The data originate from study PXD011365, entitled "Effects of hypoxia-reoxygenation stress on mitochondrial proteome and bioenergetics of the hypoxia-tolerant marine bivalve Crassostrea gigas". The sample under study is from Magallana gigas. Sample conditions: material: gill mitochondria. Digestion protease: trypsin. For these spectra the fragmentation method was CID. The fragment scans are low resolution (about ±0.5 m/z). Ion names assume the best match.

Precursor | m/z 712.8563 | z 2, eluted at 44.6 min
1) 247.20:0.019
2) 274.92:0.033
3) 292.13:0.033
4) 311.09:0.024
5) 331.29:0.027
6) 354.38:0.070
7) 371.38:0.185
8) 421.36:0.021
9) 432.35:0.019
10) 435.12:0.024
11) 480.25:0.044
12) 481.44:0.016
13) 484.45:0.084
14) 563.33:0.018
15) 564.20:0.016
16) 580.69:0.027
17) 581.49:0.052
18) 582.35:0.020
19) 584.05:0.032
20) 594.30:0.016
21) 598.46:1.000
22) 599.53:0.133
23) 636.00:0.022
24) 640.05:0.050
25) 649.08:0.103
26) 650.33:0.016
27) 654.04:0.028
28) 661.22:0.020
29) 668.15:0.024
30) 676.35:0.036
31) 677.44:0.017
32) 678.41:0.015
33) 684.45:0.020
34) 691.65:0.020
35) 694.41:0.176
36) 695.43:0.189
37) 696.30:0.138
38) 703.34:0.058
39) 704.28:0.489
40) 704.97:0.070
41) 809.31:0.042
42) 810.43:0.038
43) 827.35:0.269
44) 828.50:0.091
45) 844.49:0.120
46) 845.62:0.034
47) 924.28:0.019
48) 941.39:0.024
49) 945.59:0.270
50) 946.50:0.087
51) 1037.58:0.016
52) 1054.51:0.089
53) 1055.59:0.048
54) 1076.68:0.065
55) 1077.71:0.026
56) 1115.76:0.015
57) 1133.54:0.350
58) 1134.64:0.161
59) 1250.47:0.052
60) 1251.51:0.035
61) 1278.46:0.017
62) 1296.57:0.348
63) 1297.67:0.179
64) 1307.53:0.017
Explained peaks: 371.38 y3+, 484.45 y4+, 598.46 y5+, 844.49 y7+, 945.59 y8+, 1076.68 y9+, 1133.54 y10+, 1296.57 y11+, 649.08 y11++, 292.13 b2+, 480.25 b4+, 827.35 b7+, 941.39 b8+, 1054.51 b9+, 1250.47 b11+, 354.38 y3-NH3+, 331.29 b3-H2O+, 563.33 b5-H2O+, 694.41 b6-H2O+, 809.31 b7-H2O+, 684.45 a6+, 695.43 b6-NH3+ or y6-H2O+, 704.28 prec-H2O++, 481.44 b4+ M+1, 599.53 y5+ M+1, 828.50 b7+ M+1, 845.62 y7+ M+1, 946.50 y8+ M+1, 1055.59 b9+ M+1, 1077.71 y9+ M+1, 1251.51 b11+ M+1, 1297.67 y11+ M+1
ID: KYGMTMDNLPVR
Estimated confidence: high
Chemical formula: C61H101N17O18S2
Calculated mass: 1423.6952 Da
Mass error: +2.0 ppm
Explained intensity: 81%
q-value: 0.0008
Precursor neutral mass: 1423.698 Da